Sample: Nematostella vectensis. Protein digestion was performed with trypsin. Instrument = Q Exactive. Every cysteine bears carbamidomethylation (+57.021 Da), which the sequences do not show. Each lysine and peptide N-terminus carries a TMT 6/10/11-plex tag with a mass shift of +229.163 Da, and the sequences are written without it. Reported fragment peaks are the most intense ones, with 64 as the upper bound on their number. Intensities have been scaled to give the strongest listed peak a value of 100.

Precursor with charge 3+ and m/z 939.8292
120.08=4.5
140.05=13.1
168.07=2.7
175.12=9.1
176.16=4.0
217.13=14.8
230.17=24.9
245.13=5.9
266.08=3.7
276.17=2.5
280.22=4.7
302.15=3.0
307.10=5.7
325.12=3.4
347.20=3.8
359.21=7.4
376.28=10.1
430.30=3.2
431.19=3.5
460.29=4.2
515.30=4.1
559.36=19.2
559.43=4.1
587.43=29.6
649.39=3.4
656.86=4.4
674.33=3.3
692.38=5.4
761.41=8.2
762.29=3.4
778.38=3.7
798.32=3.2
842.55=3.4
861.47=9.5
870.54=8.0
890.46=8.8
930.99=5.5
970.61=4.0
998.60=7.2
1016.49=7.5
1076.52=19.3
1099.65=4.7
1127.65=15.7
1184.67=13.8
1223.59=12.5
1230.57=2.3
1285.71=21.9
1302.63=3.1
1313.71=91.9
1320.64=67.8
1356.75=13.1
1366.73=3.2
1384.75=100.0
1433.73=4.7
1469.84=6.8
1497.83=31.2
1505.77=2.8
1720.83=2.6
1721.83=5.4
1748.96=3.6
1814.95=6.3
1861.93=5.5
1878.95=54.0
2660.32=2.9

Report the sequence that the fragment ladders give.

A neutral mass of 2816.466 Da follows from the precursor at m/z 939.8292 with charge 3+.

We read the y series from the C-terminus, starting from water plus a proton (19.018):
y1 175.12: +156.10 = R
y2 276.17: +101.05 = T
y3 347.20: +71.03 = A
y4 460.29: +113.09 = L/I
y5 559.36: +99.07 = V
y7 761.41: +202.05 = a gap that could be D + S
y8 890.46: +129.05 = E
y 1076.52: +186.06 = a gap that could be W, or A + D, or E + G
y 1223.59: +147.07 = F
y 1320.64: +97.05 = P
y 1433.73: +113.09 = L/I
Final y -> MH+: 1383.74 = a gap, not read here

b series (read from the N-terminus; start 1.007, a proton):
b1 587.43: +586.42 = K(+229.16) with the terminal +229.16
b 870.54: +283.11 = a gap, not read here
b 998.60: +128.06 = Q
b 1127.65: +129.05 = E
b 1184.67: +57.02 = G
b 1313.71: +129.04 = E
b 1384.75: +71.04 = A
b 1497.83: +113.08 = L/I

What the steps support is K{283.11}QEGEALPF{186.06}E{202.05}VLATR; they leave the rest open. L stands for leucine or isoleucine, which have the same mass.

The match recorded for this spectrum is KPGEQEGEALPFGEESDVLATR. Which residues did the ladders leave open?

PGE accounts for the 283.11 gap (calc. 283.117).
GE accounts for the 186.06 gap (calc. 186.064).
SD accounts for the 202.05 gap (calc. 202.059).
Calculated mass 2816.460 Da; observed 2816.466 Da.

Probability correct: 99%
Fragment ions: 120.08 (Imm-F); 175.12 (y1); 217.13 (int(PF-CO)); 230.17 (whole tag); 245.13 (int(PF)); 276.17 (y2); 302.15 (int(PFG)); 347.20 (y3); 431.19 (int(PFGE)); 460.29 (y4); 559.36 (y5); 559.43 (a1); 587.43 (b1); 761.41 (y7); 842.55 (a4); 870.54 (b4); 890.46 (y8); 970.61 (a5); 998.60 (b5); 1076.52 (y10); 1099.65 (a6); 1127.65 (b6); 1184.67 (b7); 1223.59 (y11); 1285.71 (a8); 1302.63 (y12-H2O); 1313.71 (b8); 1320.64 (y12); 1356.75 (a9); 1366.73 (b9-H2O); 1384.75 (b9); 1433.73 (y13); 1469.84 (a10); 1497.83 (b10)